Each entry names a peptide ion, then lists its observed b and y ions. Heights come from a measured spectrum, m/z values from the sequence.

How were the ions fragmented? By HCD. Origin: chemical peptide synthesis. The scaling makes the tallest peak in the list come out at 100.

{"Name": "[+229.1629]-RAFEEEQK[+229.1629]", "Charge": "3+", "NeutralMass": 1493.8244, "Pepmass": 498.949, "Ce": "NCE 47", "mz": [193.639, 302.692, 367.213, 376.276, 386.271, 431.735, 457.308, 496.256, 504.334, 560.285, 633.377, 733.419, 762.419, 862.462, 991.505], "y": [33.0, 8.0, 33.0, 100.0, 19.0, 37.0, 9.0, 25.0, 44.0, 11.0, 25.0, 16.0, 10.0, 17.0, 12.0], "ion": ["b1^2", "b3^2", "b4^2", "y1", "b1", "b5^2", "b2", "b6^2", "y2", "b7^2", "y3", "b4", "y4", "b5", "b6"]}

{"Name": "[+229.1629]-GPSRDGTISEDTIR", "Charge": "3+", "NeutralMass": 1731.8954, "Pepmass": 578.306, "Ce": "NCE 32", "mz": [175.119, 287.192, 288.203, 314.192, 360.680, 371.706, 389.251, 450.740, 471.276, 504.278, 507.283, 550.799, 615.320, 633.320, 672.833, 720.352, 723.357, 723.863, 779.899, 833.436, 991.505], "y": [36.0, 3.0, 3.0, 9.0, 2.0, 16.0, 56.0, 4.0, 3.0, 8.0, 5.0, 3.0, 16.0, 6.0, 100.0, 23.0, 38.0, 30.0, 18.0, 7.0, 6.0], "ion": ["y1", "b1", "y2", "b4^2", "y6^2", "b5^2", "y3", "b7^2", "b3", "y4", "b8^2", "b9^2", "b10^2", "y5", "b11^2", "y6", "b12^2", "y13^2", "b13^2", "y7", "y9"]}

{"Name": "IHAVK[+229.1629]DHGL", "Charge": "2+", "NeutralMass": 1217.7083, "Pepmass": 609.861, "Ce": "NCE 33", "mz": [251.150, 322.187, 326.182, 421.256, 441.209, 447.274, 484.790, 515.803, 544.314, 553.319, 778.514, 798.467, 893.541, 897.536, 968.573], "y": [58.0, 35.0, 29.0, 6.0, 11.0, 8.0, 53.0, 36.0, 37.0, 100.0, 8.0, 25.0, 23.0, 28.0, 68.0], "ion": ["b2", "b3", "y3", "b4", "y4", "b6^2", "y7^2", "b7^2", "b8^2", "y8^2", "b5", "y5", "b6", "y6", "y7"]}

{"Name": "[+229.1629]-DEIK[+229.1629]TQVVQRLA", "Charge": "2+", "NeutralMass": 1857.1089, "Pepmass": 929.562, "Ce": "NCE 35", "mz": [359.240, 487.299, 586.367, 587.348, 636.404, 636.882, 685.436, 686.416, 750.445, 813.494, 828.496, 885.038, 914.542, 944.582, 1045.629, 1173.688, 1271.800, 1272.756, 1371.825, 1499.883], "y": [35.7, 50.0, 37.5, 100.0, 37.5, 89.3, 25.0, 62.5, 53.6, 32.2, 91.1, 16.1, 46.4, 19.6, 12.5, 30.3, 21.4, 46.4, 16.1, 17.9], "ion": ["y3", "y4", "y5", "b6^2", "y9^2", "b7^2", "y6", "b8^2", "b9^2", "y7", "b10^2", "b11^2", "y8", "b4", "b5", "b6", "y9", "b7", "b8", "b9"]}

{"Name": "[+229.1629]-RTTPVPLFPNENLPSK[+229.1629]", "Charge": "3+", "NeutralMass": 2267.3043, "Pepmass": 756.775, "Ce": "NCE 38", "mz": [280.684, 294.687, 343.213, 376.276, 386.271, 392.748, 441.274, 463.308, 497.816, 560.361, 564.317, 571.350, 588.367, 619.877, 673.445, 676.898, 741.419, 784.488, 787.488, 798.441, 916.530, 994.625, 1030.573, 1127.626, 1141.693], "y": [9.0, 2.0, 1.0, 22.0, 3.0, 12.0, 32.0, 19.0, 25.0, 100.0, 1.0, 15.0, 2.0, 2.0, 8.0, 3.0, 4.0, 10.0, 5.0, 4.0, 2.0, 6.0, 1.0, 4.0, 6.0], "ion": ["y3^2", "b3^2", "b4^2", "y1", "b1", "b5^2", "b6^2", "y2", "b7^2", "y3", "y8^2", "b8^2", "b3", "b9^2", "y4", "b10^2", "b11^2", "b5", "y5", "b12^2", "y6", "b7", "y7", "y8", "b8"]}